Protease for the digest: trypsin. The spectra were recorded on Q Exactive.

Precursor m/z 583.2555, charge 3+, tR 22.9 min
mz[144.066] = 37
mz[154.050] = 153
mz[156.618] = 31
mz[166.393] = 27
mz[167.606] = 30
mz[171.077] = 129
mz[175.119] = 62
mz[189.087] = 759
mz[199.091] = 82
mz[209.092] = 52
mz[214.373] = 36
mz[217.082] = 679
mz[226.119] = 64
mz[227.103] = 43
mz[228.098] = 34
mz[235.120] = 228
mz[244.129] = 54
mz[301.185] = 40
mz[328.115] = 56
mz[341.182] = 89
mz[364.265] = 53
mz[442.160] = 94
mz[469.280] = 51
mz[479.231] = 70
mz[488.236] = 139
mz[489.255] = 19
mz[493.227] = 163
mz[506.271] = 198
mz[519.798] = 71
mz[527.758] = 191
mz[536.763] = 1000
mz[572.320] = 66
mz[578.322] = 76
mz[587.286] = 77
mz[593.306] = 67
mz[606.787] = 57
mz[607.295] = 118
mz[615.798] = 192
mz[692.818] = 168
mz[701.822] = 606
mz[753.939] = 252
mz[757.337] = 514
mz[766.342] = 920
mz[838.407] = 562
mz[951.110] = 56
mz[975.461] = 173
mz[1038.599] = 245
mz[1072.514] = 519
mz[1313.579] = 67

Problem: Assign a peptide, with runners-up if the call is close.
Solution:
  SEEGDGTPHSSASPFSR: 0.99

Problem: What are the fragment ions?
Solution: {"y1": 175.119, "a2": 189.087, "b2": 217.082, "PH internal": 235.120, "b3-H2O": 328.115, "y9-H2O^2": 479.231, "y9^2": 488.236, "y4": 506.271, "y10-H2O^2": 527.758, "y10^2": 536.763, "y11^2": 587.286, "y5": 593.306, "y12-H2O^2": 606.787, "y12^2": 615.798, "y14-H2O^2": 692.818, "y14^2": 701.822, "y15-H2O^2": 757.337, "y15^2": 766.342, "y8": 838.407, "y9": 975.461, "y10": 1072.514}

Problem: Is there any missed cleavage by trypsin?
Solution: None.

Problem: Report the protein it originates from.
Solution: Protein HLB1 (HLB1, Q9FHY8), residues 156 to 172; number of other genes with the same peptide: 3.

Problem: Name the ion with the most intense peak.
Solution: m/z 536.763 corresponds to y10^2, i.e. the last 10 residues (PHSSASPFSR), charge 2+.